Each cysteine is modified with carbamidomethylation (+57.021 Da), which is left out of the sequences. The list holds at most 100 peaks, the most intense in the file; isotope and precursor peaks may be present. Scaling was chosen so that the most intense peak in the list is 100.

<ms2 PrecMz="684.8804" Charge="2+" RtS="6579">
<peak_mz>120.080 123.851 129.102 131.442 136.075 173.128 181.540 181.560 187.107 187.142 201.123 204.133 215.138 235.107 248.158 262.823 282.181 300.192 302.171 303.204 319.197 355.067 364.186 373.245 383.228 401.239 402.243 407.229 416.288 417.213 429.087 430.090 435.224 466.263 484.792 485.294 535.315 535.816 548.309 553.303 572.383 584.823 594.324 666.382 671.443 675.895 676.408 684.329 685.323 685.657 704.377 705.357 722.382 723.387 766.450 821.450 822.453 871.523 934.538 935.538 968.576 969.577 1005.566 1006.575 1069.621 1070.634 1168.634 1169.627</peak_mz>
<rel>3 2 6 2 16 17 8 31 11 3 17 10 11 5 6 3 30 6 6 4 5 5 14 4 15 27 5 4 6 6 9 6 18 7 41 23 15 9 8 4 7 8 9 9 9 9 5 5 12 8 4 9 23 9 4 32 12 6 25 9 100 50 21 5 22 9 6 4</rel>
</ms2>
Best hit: SLYALVQQFATK
Estimated confidence: near certain, 99%
Other possibilities: n/a
Mods: none
Formula: C64H101N15O18
Theoretical neutral mass: 1367.7449 Da
Share of listed intensity explained: 36%
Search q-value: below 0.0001
From protein: Cyclic GMP-AMP phosphodiesterase SMPDL3A (Smpdl3a, P70158)
Location: 384-395
Peak annotations:
- 120.080: immonium F
- 129.102: y1-18
- 136.075: immonium Y
- 173.128: a2
- 201.123: b2
- 248.158: y2
- 302.171: y3-17
- 319.197: y3
- 364.186: b3
- 407.229: a4
- 417.213: b4-18
- 435.224: b4
- 466.263: y4
- 548.309: b5
- 584.823: y10^2+
- 594.324: y5
- 704.377: y6-18
- 705.357: y6-17
- 722.382: y6
- 723.387: y6 M+1
- 821.450: y7
- 822.453: y7 M+1
- 934.538: y8
- 935.538: y8 M+1
- 1005.566: y9
- 1006.575: y9 M+1
- 1168.634: y10
- 1169.627: y10 M+1

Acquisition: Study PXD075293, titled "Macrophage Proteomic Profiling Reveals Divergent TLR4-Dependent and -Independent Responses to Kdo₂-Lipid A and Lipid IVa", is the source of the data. The biological material was derived from Mus musculus. Experimental condition: strain: immortalized bone-marrow-derived macrophages (iBMDM); material: cells; genotype: wild type; treatment: Pam3CSK4 priming then transfected Kdo2-lipid A (double stimulation); time: 6 h priming then 24 h transfection. Peptides were generated by digestion with trypsin. Mass spectrometer: LTQ Orbitrap Elite. Fragmentation method: HCD.